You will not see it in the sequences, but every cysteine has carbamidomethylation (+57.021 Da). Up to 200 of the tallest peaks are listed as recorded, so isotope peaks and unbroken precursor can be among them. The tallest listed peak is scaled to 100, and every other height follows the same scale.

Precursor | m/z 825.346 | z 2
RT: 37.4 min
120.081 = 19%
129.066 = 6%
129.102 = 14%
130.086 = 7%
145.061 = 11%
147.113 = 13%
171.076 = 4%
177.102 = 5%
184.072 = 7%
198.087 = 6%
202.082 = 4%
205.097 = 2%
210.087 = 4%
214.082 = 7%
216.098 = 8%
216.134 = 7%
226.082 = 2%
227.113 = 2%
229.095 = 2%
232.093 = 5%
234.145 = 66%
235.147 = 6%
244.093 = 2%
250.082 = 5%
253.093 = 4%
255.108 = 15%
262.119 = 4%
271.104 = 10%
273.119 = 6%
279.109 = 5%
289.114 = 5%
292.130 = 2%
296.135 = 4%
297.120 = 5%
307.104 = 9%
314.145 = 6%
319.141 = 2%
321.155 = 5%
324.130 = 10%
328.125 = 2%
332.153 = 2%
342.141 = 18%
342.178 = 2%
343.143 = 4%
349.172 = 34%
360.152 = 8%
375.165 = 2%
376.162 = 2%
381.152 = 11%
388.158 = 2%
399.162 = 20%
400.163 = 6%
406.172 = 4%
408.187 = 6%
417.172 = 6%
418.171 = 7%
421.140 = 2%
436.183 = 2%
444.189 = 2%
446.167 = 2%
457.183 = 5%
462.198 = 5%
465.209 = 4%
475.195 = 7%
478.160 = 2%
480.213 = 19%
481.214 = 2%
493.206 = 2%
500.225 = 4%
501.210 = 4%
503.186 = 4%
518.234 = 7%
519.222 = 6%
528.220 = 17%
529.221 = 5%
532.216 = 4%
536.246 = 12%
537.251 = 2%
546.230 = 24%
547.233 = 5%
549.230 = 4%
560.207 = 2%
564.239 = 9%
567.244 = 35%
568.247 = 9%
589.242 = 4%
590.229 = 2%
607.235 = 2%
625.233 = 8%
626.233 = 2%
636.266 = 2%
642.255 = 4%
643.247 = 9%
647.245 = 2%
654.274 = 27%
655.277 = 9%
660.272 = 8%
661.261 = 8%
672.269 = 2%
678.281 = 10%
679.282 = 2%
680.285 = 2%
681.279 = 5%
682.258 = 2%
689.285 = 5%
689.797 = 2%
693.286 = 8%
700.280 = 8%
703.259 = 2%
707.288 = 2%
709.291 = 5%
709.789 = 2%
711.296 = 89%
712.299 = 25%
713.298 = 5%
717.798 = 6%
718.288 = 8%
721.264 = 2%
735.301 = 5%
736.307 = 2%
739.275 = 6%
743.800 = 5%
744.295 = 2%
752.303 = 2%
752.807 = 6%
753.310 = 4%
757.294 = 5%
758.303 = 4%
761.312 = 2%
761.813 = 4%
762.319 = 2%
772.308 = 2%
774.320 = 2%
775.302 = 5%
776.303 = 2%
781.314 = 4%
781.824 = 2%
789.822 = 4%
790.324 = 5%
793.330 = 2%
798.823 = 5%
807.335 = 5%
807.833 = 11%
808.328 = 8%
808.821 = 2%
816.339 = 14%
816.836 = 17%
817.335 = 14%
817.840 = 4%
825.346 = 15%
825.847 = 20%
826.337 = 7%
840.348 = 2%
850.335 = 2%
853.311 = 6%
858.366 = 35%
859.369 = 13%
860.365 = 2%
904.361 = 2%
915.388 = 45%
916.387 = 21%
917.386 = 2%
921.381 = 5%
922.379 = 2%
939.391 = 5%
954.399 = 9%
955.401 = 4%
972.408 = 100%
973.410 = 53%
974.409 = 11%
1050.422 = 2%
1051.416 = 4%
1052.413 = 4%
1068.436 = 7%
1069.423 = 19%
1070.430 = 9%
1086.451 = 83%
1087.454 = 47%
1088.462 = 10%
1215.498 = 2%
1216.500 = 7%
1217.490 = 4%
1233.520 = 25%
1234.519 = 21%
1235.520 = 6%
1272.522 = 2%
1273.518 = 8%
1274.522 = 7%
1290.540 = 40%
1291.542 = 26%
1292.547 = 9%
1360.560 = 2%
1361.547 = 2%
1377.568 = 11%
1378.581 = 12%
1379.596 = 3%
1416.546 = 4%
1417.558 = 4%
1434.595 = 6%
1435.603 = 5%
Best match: AGSGSGFNGGFGSSMDSK
Conf.: 99%
Mods: none; Molecular formula: C67H100N20O27S; Share of listed intensity explained: 81%; Cleavages seen: 17 of 17; Protein: TAR DNA-binding protein 43 (TARDBP, Q13148); Species: Homo sapiens
Peaks accounted for: 147.11 is y1, 234.15 is y2, 349.17 is y3, 480.21 is y4, 567.24 is y5, 654.27 is y6, 711.30 is y7, 858.37 is y8, 915.39 is y9, 972.41 is y10, 1086.45 is y11, 1233.52 is y12, 1290.54 is y13, 1377.57 is y14, 689.29 is y14++, 1434.60 is y15, 717.80 is y15++, 761.31 is y16++, 789.82 is y17++, 129.07 is b2, 216.10 is b3, 273.12 is b4, 360.15 is b5, 417.17 is b6, 564.24 is b7, 678.28 is b8, 735.30 is b9, 939.39 is b11, 1416.55 is b16, 129.10 is y1-H2O, 130.09 is y1-NH3, 216.13 is y2-H2O, 462.20 is y4-H2O, 549.23 is y5-H2O, 636.27 is y6-H2O, 693.29 is y7-H2O, 840.35 is y8-H2O, 954.40 is y10-H2O, 1068.44 is y11-H2O, 1069.42 is y11-NH3, 1215.50 is y12-H2O, 1216.50 is y12-NH3, 1272.52 is y13-H2O, 1273.52 is y13-NH3, 1360.56 is y14-NH3, 709.29 is y15-NH3++, 752.30 is y16-H2O++, 752.81 is y16-NH3++, 781.31 is y17-NH3++, 198.09 is b3-H2O, 255.11 is b4-H2O, 342.14 is b5-H2O, 399.16 is b6-H2O, 546.23 is b7-H2O, 660.27 is b8-H2O, 661.26 is b8-NH3, 774.32 is b10-H2O, 775.30 is b10-NH3, 921.38 is b11-H2O, 536.25 is a7, 816.34 is precursor-H2O++, 816.84 is precursor-NH3++, 825.35 is precursor++, 145.06 is internal GS, 177.10 is internal GF-CO, 184.07 is internal GSG-H2O, 202.08 is internal GSG, 205.10 is internal GF, 214.08 is internal SGS-H2O, 229.10 is internal NGG, 232.09 is internal SGS, 262.12 is internal FN, 289.11 is internal GSGS, 292.13 is internal SGF, 319.14 is internal GFN, 376.16 is internal GFNG, 406.17 is internal SGFN, 421.14 is internal SSMD, 120.08 is immonium F, 235.15 is y2 isotope, 343.14 is b5-H2O isotope, 400.16 is b6-H2O isotope, 481.21 is y4 isotope, 537.25 is a7 isotope, 547.23 is b7-H2O isotope, 568.25 is y5 isotope, 655.28 is y6 isotope, 679.28 is b8 isotope, 709.79 is y15-NH3++ isotope, 712.30 is y7 isotope, 713.30 is y7 2nd isotope, 736.31 is b9 isotope, 753.31 is y16-NH3++ isotope, 761.81 is y16++ isotope, 762.32 is y16++ 2nd isotope, 776.30 is b10-NH3 isotope, 790.32 is y17++ isotope, 817.34 is precursor-NH3++ isotope, 817.84 is precursor-NH3++ 2nd isotope, 825.85 is precursor++ isotope, 859.37 is y8 isotope, 860.37 is y8 2nd isotope, 916.39 is y9 isotope, 917.39 is y9 2nd isotope, 922.38 is b11-H2O isotope, 955.40 is y10-H2O isotope, 973.41 is y10 isotope, 974.41 is y10 2nd isotope, 1070.43 is y11-NH3 isotope, 1087.45 is y11 isotope, 1088.46 is y11 2nd isotope, 1234.52 is y12 isotope, 1235.52 is y12 2nd isotope, 1274.52 is y13-NH3 isotope, 1291.54 is y13 isotope, 1292.55 is y13 2nd isotope, 1378.58 is y14 isotope, 1379.60 is y14 2nd isotope, 1417.56 is b16 isotope, 1435.60 is y15 isotope

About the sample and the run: Material from Homo sapiens was analysed. Note that fragmentation was by HCD.